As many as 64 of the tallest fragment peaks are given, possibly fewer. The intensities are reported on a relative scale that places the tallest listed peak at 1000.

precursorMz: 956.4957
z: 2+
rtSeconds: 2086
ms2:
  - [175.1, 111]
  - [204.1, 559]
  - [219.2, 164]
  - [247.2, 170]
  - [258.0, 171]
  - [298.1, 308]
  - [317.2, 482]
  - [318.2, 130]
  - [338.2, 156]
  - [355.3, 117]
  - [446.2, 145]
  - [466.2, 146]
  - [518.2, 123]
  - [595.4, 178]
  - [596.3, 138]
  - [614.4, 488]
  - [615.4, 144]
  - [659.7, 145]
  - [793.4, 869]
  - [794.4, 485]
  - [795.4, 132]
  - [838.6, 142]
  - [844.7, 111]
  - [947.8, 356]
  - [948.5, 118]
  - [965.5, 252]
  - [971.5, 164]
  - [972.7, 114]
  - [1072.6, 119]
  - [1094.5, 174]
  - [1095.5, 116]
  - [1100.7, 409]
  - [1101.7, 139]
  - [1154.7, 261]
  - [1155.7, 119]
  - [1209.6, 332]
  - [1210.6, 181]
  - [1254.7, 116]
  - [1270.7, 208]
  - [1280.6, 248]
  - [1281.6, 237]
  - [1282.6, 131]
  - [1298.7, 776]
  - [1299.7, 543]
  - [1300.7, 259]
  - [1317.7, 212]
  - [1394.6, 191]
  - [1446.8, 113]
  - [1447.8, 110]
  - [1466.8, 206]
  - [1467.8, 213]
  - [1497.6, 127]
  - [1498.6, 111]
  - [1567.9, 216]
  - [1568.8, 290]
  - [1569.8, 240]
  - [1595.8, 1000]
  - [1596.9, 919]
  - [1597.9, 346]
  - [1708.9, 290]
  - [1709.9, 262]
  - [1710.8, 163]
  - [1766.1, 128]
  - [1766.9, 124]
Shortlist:
#1 (-17.03)-QLLQEYGREPTPAEIGK (confident, 99%)
Calculated monoisotopic mass: 1910.9738 Da; Bonds covered: 11 of 16; Residues the ladder does not order: Q1-L2, G7-R8, P10-T11, P12-A13, G16-K17
Fragment annotation:
y2: 204.1
y3: 317.2
b3: 338.2
y4: 446.2
b4: 466.2
b5: 595.4
y6: 614.4
y6+i: 615.4
y12²⁺: 659.7
y15²⁺: 844.7
p-H2O²⁺: 947.8
b8: 971.5
b8+i: 972.7
a9: 1072.6
b9: 1100.7
b9+i: 1101.7
y11: 1154.7
y11+i: 1155.7
b11-H2O: 1280.6
b11: 1298.7
b11+i: 1299.7
y12: 1317.7
y13: 1446.8
y13+i: 1447.8
b13: 1466.8
b13+i: 1467.8
b14: 1595.8
b14+i: 1596.9
b15: 1708.9
b15+i: 1709.9

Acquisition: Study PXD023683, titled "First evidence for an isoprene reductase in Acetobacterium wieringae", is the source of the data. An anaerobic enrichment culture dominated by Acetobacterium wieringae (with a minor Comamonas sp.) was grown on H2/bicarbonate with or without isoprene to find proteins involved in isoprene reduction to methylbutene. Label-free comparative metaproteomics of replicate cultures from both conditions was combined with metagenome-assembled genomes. Sample conditions: organism: enrichment culture (Acetobacterium wieringae and Comamonas sp.); material: cells; medium: H2/bicarbonate minimal medium; treatment: no isoprene; time: 10 days. The proteins had been digested by trypsin. Run on Orbitrap Fusion Lumos, fragmented with HCD. Expect fragment mass errors of up to 0.5 m/z.